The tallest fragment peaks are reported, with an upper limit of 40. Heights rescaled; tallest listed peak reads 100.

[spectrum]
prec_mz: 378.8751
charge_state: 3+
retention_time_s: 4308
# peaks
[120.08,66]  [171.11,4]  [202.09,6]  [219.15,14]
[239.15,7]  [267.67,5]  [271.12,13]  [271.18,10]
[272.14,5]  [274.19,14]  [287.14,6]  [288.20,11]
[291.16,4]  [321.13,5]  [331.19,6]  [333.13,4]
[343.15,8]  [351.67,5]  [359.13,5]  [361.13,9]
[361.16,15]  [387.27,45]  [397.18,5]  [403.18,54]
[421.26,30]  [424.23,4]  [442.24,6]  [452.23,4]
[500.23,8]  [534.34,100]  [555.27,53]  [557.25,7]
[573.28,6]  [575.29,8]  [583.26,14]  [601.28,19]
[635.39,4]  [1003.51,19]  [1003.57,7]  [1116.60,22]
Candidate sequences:
1. MRDPTFVRL - 99%
Modified residues: none; Theoretical neutral mass: 1133.6015 Da; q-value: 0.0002; Protein: Probable ATP-dependent RNA helicase DDX20 (DDX20, Q9UHI6); Species: Homo sapiens; Order not shown by the fragments: R2-D3
Fragment matches:
288.20  y2
387.27  y3
534.34  y4
267.67  y4^2+
635.39  y5
1003.57  y8
403.18  b3
202.09  b3^2+
500.23  b4
601.28  b5
1003.51  b8
271.18  y2-NH3
271.12  b2-NH3
583.26  b5-H2O
573.28  a5
272.14  internal RD
120.08  Imm-F

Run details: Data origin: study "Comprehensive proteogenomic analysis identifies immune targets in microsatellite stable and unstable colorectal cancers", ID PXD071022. This one is from Homo sapiens. Digestion: none; peptides measured without protease treatment. The spectra were recorded on Orbitrap Ascend.